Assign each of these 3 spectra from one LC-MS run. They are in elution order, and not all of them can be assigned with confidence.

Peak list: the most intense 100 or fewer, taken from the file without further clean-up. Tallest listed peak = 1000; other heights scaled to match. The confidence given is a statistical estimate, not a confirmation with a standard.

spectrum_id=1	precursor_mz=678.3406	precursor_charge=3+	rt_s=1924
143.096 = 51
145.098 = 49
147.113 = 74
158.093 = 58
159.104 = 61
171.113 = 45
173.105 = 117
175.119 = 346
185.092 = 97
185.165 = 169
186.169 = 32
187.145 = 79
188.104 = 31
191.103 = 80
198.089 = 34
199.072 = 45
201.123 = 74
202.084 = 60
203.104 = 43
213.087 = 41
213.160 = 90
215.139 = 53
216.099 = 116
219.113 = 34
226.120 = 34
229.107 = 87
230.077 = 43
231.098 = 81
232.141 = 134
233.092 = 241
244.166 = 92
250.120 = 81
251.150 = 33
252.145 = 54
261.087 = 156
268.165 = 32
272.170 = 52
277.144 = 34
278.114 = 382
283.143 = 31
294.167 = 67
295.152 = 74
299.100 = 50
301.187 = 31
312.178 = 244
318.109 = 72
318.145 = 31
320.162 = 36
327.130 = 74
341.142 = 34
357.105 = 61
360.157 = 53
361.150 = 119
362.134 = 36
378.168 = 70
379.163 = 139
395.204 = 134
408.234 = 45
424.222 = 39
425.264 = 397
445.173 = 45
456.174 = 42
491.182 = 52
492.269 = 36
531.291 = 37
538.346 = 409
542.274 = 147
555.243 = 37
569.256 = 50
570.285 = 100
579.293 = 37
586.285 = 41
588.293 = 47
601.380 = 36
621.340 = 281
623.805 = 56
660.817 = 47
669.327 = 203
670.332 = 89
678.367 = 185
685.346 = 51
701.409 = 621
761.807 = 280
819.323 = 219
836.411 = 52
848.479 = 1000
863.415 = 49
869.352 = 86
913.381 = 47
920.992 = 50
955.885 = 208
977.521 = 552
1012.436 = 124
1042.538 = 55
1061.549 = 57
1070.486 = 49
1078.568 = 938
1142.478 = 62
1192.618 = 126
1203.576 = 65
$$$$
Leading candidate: none found
Some peaks fit a peptide that may have been co-isolated: YNTEFYILHR (2+, m/z 678.34): 175.119 [y1+], 278.114 [b2+], 312.178 [y2+], 379.163 [b3+], 425.264 [y3+], 538.346 [y4+], 701.409 [y5+], 848.479 [y6+], 977.521 [y7+], 1078.568 [y8+], 1192.618 [y9+]

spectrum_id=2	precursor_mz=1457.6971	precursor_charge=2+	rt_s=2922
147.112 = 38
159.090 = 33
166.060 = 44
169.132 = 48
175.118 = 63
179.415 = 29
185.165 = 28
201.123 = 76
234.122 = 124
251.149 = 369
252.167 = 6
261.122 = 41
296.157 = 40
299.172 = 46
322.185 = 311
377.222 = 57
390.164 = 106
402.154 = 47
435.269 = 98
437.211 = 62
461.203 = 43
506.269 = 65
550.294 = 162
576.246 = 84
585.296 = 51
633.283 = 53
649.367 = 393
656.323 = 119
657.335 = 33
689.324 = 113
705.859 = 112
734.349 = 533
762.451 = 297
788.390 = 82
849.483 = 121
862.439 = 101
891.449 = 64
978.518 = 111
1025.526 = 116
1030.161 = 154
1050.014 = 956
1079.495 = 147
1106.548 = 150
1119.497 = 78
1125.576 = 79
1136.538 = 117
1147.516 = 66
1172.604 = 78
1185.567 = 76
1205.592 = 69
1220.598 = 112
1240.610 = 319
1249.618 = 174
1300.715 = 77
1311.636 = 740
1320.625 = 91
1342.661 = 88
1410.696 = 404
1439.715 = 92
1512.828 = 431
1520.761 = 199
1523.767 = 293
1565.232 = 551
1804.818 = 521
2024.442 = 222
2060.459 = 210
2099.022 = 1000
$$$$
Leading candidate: not identified

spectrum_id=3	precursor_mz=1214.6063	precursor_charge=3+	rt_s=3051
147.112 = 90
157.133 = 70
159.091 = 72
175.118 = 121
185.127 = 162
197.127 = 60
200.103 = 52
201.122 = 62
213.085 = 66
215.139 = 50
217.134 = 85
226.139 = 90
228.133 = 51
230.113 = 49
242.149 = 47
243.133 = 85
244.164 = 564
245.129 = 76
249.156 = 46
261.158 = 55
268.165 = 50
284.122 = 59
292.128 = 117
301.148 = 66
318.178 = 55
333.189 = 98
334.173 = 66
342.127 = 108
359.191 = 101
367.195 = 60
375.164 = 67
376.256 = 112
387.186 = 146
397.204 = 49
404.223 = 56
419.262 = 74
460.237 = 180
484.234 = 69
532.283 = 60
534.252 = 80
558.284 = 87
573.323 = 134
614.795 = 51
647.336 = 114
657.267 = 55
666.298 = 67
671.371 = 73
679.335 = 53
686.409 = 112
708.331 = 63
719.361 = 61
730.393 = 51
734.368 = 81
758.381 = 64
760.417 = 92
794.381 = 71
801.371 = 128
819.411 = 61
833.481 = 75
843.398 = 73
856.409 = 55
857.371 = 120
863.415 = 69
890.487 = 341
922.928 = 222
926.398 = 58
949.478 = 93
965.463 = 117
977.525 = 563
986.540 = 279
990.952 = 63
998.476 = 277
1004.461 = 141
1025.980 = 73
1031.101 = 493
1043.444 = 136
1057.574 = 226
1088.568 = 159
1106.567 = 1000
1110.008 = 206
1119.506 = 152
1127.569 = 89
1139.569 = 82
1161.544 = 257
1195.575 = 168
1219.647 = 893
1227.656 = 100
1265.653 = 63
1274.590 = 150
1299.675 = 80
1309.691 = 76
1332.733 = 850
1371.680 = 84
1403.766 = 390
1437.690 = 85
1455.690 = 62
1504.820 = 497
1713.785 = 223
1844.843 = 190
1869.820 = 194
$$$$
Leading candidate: unidentified

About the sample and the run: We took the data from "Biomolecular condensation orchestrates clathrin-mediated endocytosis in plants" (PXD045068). Sampled organism(s): Arabidopsis thaliana. Conditions of this sample: strain: PSB-D; material: cell suspension culture. Proteins were proteolysed with trypsin. The mass spectrometer used for acquisition was Q Exactive.